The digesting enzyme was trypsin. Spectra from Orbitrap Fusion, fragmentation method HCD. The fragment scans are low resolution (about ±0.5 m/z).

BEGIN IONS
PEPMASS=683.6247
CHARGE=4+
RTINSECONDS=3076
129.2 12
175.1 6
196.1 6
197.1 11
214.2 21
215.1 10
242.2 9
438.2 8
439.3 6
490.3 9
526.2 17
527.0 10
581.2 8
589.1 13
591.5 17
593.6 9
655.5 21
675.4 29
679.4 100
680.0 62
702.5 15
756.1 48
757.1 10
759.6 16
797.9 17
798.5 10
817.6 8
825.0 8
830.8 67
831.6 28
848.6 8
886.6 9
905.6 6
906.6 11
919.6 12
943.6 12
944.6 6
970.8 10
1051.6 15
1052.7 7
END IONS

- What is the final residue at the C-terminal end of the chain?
  R = arginine.

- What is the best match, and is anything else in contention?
  QLVDAHKENSVSITEHLQVITTLR, very strong, 99%

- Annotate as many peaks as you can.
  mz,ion
679.4,prec-H2O++++
830.8,y22+++ or y7
756.1,y13++
214.2,a2
797.9,y21+++
759.6,y20+++
702.5,y6
943.6,y8
970.8,y17++
242.2,b2
490.3,y4
438.2,b4-H2O
817.6,b15-H2O++
825.0,y22-H2O+++
175.1,y1
944.6,y8 iso1